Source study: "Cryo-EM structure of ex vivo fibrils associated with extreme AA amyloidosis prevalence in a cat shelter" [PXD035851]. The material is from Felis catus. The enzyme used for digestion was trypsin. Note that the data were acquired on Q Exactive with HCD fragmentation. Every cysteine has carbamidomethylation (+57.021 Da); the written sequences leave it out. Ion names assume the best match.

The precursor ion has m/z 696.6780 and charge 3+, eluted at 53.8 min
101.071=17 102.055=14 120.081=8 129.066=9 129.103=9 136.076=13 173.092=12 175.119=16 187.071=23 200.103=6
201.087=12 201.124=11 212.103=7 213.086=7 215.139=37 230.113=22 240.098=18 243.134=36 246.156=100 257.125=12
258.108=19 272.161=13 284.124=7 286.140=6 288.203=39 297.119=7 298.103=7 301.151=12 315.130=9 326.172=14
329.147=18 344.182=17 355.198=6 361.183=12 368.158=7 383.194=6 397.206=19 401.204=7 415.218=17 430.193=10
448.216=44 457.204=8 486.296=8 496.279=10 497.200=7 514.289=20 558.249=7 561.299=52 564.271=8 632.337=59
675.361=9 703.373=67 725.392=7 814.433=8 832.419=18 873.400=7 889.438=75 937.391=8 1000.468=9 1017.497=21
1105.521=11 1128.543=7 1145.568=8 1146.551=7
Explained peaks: y1 at 175.119; y2 at 246.156; y3 at 361.183; y4 at 448.216; y5 at 561.299; y6 at 632.337; y7 at 703.373; y8 at 832.419; y9 at 889.438; y10 at 1017.497; b2 at 243.134; b3 at 344.182; b4 at 415.218; b5 at 514.289; b8 at 814.433; y10-NH3 at 1000.468; y11-H2O^2 at 564.271; b3-H2O at 326.172; b4-H2O at 397.206; b5-H2O at 496.279; a2 at 215.139; a5 at 486.296; internal-TA at 173.092; internal-GE at 187.071; internal-QA at 200.103; internal-AE at 201.087; internal-VT at 201.124; internal-TQ-H2O at 212.103; internal-TQ at 230.113; internal-EQ-H2O at 240.098; internal-QQ at 257.125; internal-EQ at 258.108; internal-TAV at 272.161; internal-QGE-H2O at 297.119; internal-TQA at 301.151; internal-QGE at 315.130; internal-QAE at 329.147; internal-ETAV at 401.204; internal-TQAE at 430.193; internal-QAEQ at 457.204; imm(Q) at 101.071; imm(E) at 102.055
Top candidate: LETAVTQAEQQGEAALSDAR
Chance of being right: 99%
Modifications: none; Precursor error: -0.4 ppm; Bond coverage: 15 of 19; Observed mass: 2087.012 Da